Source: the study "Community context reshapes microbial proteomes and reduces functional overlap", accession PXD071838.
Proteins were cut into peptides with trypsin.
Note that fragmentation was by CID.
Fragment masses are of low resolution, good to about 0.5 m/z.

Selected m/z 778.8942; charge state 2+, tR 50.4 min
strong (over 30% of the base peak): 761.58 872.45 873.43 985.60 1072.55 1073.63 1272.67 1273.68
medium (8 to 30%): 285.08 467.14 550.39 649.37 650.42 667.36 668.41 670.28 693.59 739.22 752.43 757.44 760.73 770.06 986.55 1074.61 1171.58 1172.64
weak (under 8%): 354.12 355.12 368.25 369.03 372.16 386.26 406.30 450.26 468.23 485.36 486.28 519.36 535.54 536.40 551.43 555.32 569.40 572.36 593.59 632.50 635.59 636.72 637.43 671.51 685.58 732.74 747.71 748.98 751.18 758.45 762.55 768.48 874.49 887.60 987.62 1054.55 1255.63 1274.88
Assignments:
285.08: b(3)
368.25: b(4)-H2O
386.26: b(4)
406.30: y(4)
467.14: b(5)-H2O
485.36: b(5)
555.32: b(6)-NH3
569.40: y(5)
572.36: b(6)
667.36: b(7)-H2O
670.28: y(6)
693.59: y(13)++
757.44: y(7)
758.45: y(7) M+1
770.06: parent-H2O++
872.45: y(8)
873.43: y(8) M+1
887.60: b(9)
985.60: y(9)
986.55: y(9) M+1
1054.55: y(10)-H2O
1072.55: y(10)
1073.63: y(10) M+1
1171.58: y(11)
1172.64: y(11) M+1
1255.63: y(12)-NH3
1272.67: y(12)
1273.68: y(12) M+1
Plausible peptides:
* NGITVSLN(deam)STYTGTK (99%)
Modifications: deamidation on N8
Elemental formula: C66H109N17O26
Backbone bonds with an ion: 10 of 14
From protein: Listeria/Bacterioides repeat-containing protein (SAMN02745229_03511, A0A1M6DFM6)
Protein's organism: Butyrivibrio fibrisolvens
Measured neutral mass: 1555.774 Da